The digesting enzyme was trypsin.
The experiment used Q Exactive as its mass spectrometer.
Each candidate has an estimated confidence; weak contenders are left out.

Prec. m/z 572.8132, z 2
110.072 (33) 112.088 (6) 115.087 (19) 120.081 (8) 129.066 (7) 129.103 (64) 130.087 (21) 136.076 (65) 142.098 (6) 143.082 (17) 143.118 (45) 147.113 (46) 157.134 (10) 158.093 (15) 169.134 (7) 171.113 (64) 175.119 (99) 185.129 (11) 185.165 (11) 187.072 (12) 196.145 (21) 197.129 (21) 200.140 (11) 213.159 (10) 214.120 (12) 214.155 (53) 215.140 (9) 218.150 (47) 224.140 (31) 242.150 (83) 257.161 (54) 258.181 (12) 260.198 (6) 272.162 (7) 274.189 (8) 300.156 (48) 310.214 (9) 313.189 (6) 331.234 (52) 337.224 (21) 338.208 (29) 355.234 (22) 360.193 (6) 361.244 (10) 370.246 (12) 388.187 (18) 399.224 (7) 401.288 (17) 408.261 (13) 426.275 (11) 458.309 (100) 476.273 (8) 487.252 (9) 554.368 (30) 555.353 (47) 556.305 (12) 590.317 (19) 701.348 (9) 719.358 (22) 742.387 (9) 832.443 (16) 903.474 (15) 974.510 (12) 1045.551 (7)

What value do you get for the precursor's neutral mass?
The neutral mass is 1143.612 Da, from (m/z − 1.00728) × 2.

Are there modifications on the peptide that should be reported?
Nope.

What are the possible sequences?
VAAALENDTLK
Chance of being right: 99%
Other contenders: none found

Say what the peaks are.
y1-H2O (129.10), y1-NH3 (130.09), a2 (143.12), y1 (147.11), b2 (171.11), internal AAA (214.12), a3 (214.16), b3-H2O (224.14), b3 (242.15), y2 (260.20), b4 (313.19), y3 (361.24), b5-H2O (408.26), b5 (426.28), y4 (476.27), y5 (590.32), y6-H2O (701.35), y6 (719.36), y7 (832.44), y8 (903.47), y9 (974.51), y10 (1045.55)

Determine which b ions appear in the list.
b2, b3, b4 and b5.